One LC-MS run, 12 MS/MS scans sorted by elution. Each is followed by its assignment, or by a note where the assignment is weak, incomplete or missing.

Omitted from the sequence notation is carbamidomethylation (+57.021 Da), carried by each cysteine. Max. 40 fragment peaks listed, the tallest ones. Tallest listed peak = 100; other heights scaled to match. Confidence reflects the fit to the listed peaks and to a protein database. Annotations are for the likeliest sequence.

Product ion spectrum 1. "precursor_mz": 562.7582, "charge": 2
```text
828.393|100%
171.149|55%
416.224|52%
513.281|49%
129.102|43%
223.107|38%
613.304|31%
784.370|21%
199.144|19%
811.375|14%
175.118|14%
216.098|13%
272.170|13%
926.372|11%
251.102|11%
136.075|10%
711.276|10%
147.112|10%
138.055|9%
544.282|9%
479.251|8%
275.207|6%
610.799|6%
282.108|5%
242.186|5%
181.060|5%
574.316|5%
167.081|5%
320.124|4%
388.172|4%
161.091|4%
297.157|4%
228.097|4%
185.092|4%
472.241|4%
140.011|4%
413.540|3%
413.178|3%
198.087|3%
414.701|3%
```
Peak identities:
175.12 y1 +R
416.22 y4 +PGS
544.28 y5 +Q
711.28 y6 +S[Phospho]
926.37 y8 +SQ
199.14 b2 +VV
613.30 y6-H3PO4
828.39 y8-H3PO4
414.70 y8-H3PO4++
171.15 a2
198.09 int SQ-H2O
216.10 int SQ
Candidate peptides:
- VVSQS[Phospho]QPGSR	firm
Mods: phosphorylation on S5

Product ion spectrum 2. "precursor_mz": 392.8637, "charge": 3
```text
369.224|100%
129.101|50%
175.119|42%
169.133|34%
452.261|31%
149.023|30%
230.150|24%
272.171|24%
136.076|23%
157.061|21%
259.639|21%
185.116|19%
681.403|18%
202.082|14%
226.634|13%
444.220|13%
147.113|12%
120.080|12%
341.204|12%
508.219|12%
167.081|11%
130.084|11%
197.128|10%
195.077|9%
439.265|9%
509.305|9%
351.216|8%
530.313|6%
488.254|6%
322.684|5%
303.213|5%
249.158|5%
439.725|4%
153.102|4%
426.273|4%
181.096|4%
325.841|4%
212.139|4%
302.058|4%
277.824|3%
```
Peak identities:
175.12 y1 +R
272.17 y2 +P
369.22 y3 +P
185.12 y3++
439.73 y7++
488.25 y8++ +P
325.84 y8+++
202.08 b2 +NS
351.22 y3-H2O
452.26 y4-H3PO4
226.63 y4-H3PO4++
681.40 y6-H3PO4
341.20 y6-H3PO4++
439.27 y8-H3PO4++
169.13 int PV-CO
197.13 int PV
212.14 int TK-H2O
230.15 int TK
426.27 int PVTK
508.22 int TKT[Phospho]P
Candidate peptides:
- NSPVTKT[Phospho]PPR	good
Mods: phosphorylation on T7

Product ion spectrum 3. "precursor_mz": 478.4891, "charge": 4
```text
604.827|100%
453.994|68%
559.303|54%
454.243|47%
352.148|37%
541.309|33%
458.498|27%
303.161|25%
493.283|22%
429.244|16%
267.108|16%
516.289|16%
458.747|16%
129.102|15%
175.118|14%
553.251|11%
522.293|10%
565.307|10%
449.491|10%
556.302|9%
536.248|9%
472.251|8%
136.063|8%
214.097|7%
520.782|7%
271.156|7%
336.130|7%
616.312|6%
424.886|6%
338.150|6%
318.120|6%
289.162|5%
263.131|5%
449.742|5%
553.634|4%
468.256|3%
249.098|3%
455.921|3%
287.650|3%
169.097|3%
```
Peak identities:
175.12 y1 +R
541.31 y5
271.16 y5++
520.78 y10++
556.30 y11++ +A
604.83 y12++ +P
493.28 y14+++ +LR
267.11 b2 +HE
352.15 b5++ +S[Phospho]LR
249.10 b2-H2O
336.13 b3-H3PO4
303.16 b5-H3PO4++
453.99 prec-H3PO4++++
169.10 int PA
454.24 prec-H3PO4++++ isotope
Candidate peptides:
- HES[Phospho]LRPAAGQSRPPTAR	good
Mods: phosphorylation on S3

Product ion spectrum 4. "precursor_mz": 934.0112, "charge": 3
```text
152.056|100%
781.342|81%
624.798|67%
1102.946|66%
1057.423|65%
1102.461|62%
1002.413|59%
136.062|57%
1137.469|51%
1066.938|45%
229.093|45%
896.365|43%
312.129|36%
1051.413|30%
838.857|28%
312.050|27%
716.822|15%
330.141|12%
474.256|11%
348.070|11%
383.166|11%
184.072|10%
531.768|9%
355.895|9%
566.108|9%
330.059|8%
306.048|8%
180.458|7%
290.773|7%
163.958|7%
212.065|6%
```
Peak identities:
474.26 y10++
531.77 y11++ +D
624.80 y13++ +GE
229.09 b2 +NN
330.14 b3 +T
716.82 y15-H3PO4++
781.34 y16-H3PO4++
838.86 y17-H3PO4++
896.37 y18-H3PO4++
1051.41 y20-H3PO4++
212.07 b2-NH3
312.13 b3-H2O
383.17 b4-H2O
Candidate peptides:
- NNTAAET[Phospho]EDDES[Phospho]DGEDRGGGTSGSLR	fair

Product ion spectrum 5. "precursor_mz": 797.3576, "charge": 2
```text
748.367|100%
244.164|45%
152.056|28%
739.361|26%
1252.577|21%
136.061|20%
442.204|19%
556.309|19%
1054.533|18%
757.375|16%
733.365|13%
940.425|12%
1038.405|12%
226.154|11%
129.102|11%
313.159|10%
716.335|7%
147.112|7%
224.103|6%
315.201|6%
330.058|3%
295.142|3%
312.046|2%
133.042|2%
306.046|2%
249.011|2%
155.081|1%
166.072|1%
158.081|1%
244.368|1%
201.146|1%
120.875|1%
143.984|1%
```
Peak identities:
147.11 y1 +K
244.16 y2 +P
315.20 y3 +A
556.31 y6 +PGS
716.34 y7 +C
1054.53 y10 +PQL
1038.41 b8
129.10 y1-H2O
226.15 y2-H2O
313.16 b3-H3PO4
442.20 b4-H3PO4
940.43 b8-H3PO4
1252.58 b12-H3PO4
748.37 prec-H3PO4++
155.08 int PG
133.04 imm. C(cam)
Candidate peptides:
- RS[Phospho]SEPQLCPGSAPK	good
- RSS[Phospho]EPQLCPGSAPK	speculative
Localization is not certain.
Mods: phosphorylation on S2

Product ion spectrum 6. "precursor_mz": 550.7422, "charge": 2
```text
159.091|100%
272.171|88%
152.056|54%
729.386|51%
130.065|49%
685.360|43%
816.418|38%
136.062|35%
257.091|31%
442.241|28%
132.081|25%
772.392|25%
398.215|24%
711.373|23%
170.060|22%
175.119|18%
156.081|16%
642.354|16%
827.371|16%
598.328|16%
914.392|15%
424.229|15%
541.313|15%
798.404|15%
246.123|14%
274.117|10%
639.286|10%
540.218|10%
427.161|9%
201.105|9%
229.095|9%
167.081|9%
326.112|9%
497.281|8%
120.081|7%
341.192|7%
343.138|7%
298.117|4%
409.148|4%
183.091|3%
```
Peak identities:
175.12 y1 +R
272.17 y2 +P
540.22 y4 +TS[Phospho]
639.29 y5 +V
827.37 y7 +ST
914.39 y8 +S
274.12 b2 +WS
341.19 y3-H3PO4
442.24 y4-H3PO4
541.31 y5-H3PO4
642.35 y6-H3PO4
729.39 y7-H3PO4
816.42 y8-H3PO4
343.14 b3-H2O
246.12 a2
159.09 imm. W
Candidate peptides:
- WSSTVTS[Phospho]PR	firm
Mods: phosphorylation on S7

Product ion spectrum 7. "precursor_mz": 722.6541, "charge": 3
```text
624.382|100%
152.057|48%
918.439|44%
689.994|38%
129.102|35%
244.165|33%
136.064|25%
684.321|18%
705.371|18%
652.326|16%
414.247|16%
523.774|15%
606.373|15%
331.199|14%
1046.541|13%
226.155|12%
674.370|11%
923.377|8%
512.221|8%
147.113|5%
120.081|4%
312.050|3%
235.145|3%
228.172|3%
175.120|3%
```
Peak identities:
147.11 y1 +K
244.17 y2 +P
331.20 y3 +S
674.37 y6 +LTE
918.44 y8 +DE
1046.54 y9 +K
523.77 y9++
129.10 y1-H2O
226.16 y2-H2O
923.38 b10-H3PO4
689.99 prec-H3PO4+++
Candidate peptides:
- GGSGS[Phospho]HNWGTVKDELTESPK	tentative
- GGS[Phospho]GSHNWGTVKDELTESPK	speculative
- GGSGSHNWGT[Phospho]VKDELTESPK	speculative
Localization is not certain.

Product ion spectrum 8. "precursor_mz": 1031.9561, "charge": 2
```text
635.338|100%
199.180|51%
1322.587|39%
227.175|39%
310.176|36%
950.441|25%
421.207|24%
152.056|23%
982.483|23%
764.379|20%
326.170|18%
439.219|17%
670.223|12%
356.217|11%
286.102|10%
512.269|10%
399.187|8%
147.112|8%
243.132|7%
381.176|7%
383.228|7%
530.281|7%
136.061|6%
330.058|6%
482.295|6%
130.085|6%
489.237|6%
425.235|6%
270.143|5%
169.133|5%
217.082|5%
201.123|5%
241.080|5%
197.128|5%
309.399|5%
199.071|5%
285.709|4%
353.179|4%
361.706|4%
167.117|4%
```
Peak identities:
147.11 y1 +K
310.18 y2 +Y
439.22 y3 +E
635.34 y5 +PV
764.38 y6 +E
950.44 y8 +GE
227.18 b2 +LL
356.22 b3 +E
530.28 b5 +SS
130.09 y1-NH3
421.21 y3-H2O
425.24 b4-H2O
512.27 b5-H2O
199.18 a2
169.13 int PV-CO
197.13 int PV
199.07 int ES-H2O
201.12 int SL
217.08 int ES
243.13 int LE
326.17 int EPV
489.24 int PVEY
Candidate peptides:
- LLESSLSS[Phospho]SEGEEPVEYK	tentative
- LLESSLSSS[Phospho]EGEEPVEYK	speculative
- LLESSLS[Phospho]SSEGEEPVEYK	speculative
Localization is not certain.

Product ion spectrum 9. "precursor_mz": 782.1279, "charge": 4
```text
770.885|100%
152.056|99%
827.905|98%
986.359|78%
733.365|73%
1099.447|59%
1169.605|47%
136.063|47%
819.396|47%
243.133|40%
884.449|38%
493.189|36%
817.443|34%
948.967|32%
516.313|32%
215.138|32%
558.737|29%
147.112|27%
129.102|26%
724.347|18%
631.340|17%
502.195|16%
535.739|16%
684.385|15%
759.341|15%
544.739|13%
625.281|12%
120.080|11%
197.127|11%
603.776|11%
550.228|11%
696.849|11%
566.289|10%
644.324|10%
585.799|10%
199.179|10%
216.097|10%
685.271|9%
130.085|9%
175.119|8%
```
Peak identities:
147.11 y1 +K
516.31 y4 +QLQ
631.34 y5 +D
817.44 y7 +SV
770.89 y14++
827.91 y15++ +N
884.45 y16++ +I
948.97 y17++ +E
502.20 b9++
558.74 b10++ +I
129.10 y1-H2O
130.09 y1-NH3
733.37 y13-H2O++
819.40 y15-NH3++
685.27 b6-NH3
986.36 b9-NH3
493.19 b9-H2O++
1099.45 b10-NH3
550.23 b10-NH3++
566.29 b11-H3PO4++
215.14 int EI-CO
216.10 int TN
243.13 int EI
Candidate peptides:
- QGS[Phospho]LHVGDEILEINGTNVTNHSVDQLQK	good
Mods: phosphorylation on S3

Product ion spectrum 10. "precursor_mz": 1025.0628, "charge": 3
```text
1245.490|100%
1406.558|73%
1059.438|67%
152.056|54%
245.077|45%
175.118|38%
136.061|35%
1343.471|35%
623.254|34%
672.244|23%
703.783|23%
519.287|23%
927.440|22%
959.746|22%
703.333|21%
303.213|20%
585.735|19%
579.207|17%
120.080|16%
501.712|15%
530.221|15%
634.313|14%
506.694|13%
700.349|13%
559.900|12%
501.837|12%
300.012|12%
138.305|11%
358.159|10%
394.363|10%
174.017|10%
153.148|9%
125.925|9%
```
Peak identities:
175.12 y1 +R
303.21 y2 +K
519.29 y4 +SE
634.31 y5 +D
245.08 b2 +ED
358.16 b3 +L
1406.56 b12
703.78 b12++
703.33 y6-H3PO4
579.21 y10-H3PO4++
1343.47 y12-H3PO4
672.24 y12-H3PO4++
530.22 b9-H2O++
Candidate peptides:
- EDLESMDKEVDDILGEGS[Phospho]DDS[Phospho]DSEKR	good
Mods: phosphorylation on S18 and phosphorylation on S21

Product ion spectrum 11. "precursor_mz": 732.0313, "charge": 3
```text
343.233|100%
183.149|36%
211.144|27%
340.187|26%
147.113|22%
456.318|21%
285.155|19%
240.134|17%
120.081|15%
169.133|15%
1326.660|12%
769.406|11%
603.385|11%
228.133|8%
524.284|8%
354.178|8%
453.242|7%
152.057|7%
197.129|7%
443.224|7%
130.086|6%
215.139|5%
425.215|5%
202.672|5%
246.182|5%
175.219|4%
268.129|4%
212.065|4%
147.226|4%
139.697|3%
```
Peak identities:
147.11 y1 +K
246.18 y2 +V
343.23 y3 +P
456.32 y4 +L
603.39 y5 +F
443.22 b5
130.09 y1-NH3
240.13 b3-H2O
425.22 b5-H2O
524.28 b6-H2O
169.13 int VP-CO
183.15 int PL-CO
197.13 int VP
211.14 int PL
228.13 int VQ
285.16 int VQG
340.19 int PLE
120.08 imm. F
Candidate peptides:
- ASVQGVPLESS[Phospho]NNDIFLPVK	speculative
- ASVQGVPLES[Phospho]SNNDIFLPVK	speculative
- AS[Phospho]VQGVPLESSNNDIFLPVK	speculative
Localization is not certain.

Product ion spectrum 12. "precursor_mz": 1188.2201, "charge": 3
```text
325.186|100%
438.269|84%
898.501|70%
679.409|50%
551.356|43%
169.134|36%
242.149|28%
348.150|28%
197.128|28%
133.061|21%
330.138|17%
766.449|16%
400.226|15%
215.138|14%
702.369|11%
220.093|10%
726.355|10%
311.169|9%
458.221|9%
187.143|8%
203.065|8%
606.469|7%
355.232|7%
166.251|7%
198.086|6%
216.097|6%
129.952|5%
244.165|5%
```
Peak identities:
133.06 y1 +N
220.09 y2 +S
348.15 y3 +Q
702.37 y6 +QLL
898.50 y8 +PV
215.14 b2 +TL
458.22 b4 +EN
203.07 y2-NH3
330.14 y3-H2O
197.13 b2-H2O
187.14 a2
198.09 int GAS-H2O
216.10 int GAS
311.17 int NPV
325.19 int PVQ
355.23 int QLL
438.27 int PVQL
551.36 int PVQLL
679.41 int PVQLLQ
Candidate peptides:
- TLENPVLAS[Phospho]PPKEDEDGASEENYVPVQLLQSN	tentative
- TLENPVLASPPKEDEDGAS[Phospho]EENYVPVQLLQSN	speculative
Localization is not certain.

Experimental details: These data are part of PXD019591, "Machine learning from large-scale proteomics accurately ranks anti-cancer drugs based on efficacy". This one is from Homo sapiens. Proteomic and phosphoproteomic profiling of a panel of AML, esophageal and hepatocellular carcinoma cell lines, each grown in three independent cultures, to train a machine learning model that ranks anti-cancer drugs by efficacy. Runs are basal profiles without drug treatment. Conditions of this sample: material: cancer cell line. Digestion was done with trypsin. Tandem mass spectra were obtained on Q Exactive Plus.